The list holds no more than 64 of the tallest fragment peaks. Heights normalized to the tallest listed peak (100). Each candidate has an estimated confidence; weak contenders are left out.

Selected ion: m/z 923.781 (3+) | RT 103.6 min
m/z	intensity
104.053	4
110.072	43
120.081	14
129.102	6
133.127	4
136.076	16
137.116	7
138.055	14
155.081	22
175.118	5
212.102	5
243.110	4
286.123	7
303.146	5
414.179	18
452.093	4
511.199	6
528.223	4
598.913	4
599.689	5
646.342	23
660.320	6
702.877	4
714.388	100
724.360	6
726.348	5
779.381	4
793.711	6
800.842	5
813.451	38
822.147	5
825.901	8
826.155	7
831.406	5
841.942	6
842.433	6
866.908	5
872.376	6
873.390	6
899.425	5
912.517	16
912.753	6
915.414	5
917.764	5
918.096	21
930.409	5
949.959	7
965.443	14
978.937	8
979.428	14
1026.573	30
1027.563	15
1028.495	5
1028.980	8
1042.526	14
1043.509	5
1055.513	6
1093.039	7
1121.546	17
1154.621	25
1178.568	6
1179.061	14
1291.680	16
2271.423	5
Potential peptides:
* PGMQNGTGQTDFMIHQNVVPAGTVNR 0.99
Chemical formula: C116H185N37O38S2 | Share of listed intensity explained: 66% | Protein: Serine/threonine-protein kinase LATS1 (LATS1, O95835) | Species: Homo sapiens | Observed mass: 2768.321 Da
Peak labels:
mz,ion
714.388,y7
110.072,immonium H
813.451,y8
1026.573,y10
1154.621,y11
646.342,y12²⁺
155.081,b2
918.096,parent-NH3³⁺
414.179,b4
1121.546,y21²⁺
912.517,y9
1291.680,y12
1179.061,y22²⁺ iso1
1042.526,y19²⁺
120.081,immonium F
978.937,b18²⁺
1093.039,y20²⁺
286.123,b3
872.376,b16²⁺
511.199,b5-NH3
841.942,y15²⁺
1178.568,y22²⁺
917.764,parent-H2O³⁺
175.118,y1
104.053,immonium M
528.223,b5
702.877,y13²⁺
243.110,internal-QN

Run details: Material from Homo sapiens was analysed. Sample conditions: material: cultured cells; method: SILAC triplex (light, medium, heavy), Q Exactive HCD DDA; mixed cell types: embryonic stem cells, embryonic stem cell-derived MSC, bone marrow-derived MSC; extract: cytosolic protein fraction; fraction: 9. The peptides come from proteins digested with trypsin. Fragmentation type: HCD.